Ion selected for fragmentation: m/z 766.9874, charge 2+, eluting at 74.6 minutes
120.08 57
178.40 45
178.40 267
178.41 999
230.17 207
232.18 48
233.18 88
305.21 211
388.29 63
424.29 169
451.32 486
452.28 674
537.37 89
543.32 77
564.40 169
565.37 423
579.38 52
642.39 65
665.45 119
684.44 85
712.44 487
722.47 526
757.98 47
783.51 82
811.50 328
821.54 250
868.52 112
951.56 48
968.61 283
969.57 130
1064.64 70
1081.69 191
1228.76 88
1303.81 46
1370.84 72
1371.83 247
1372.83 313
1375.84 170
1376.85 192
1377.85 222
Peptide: [+304.2071]-FIFVGTLK[+304.2071], 99%
Modified residues: a TMTpro tag on the N-terminus and a TMTpro tag on K8
Explained intensity: 61%
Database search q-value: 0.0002
Neutral mass: 1531.960 Da
Explained peaks: {"120.08": "imm. F", "305.21": "cleaved tag", "424.29": "a1+", "451.32": "y1+", "452.28": "b1+", "537.37": "a2+", "564.40": "y2+", "565.37": "b2+", "665.45": "y3+", "684.44": "a3+", "712.44": "b3+", "722.47": "y4+", "757.98": "precursor-H2O++", "783.51": "a4+", "811.50": "b4+", "821.54": "y5+", "868.52": "b5+", "951.56": "b6-H2O+", "968.61": "y6+", "969.57": "b6+", "1064.64": "b7-H2O+", "1081.69": "y7+"}

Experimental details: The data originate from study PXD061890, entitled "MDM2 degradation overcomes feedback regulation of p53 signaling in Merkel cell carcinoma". The analysed material came from Homo sapiens. Protease: trypsin. The mass spectrometer used was Orbitrap Fusion Lumos, with HCD as the fragmentation method.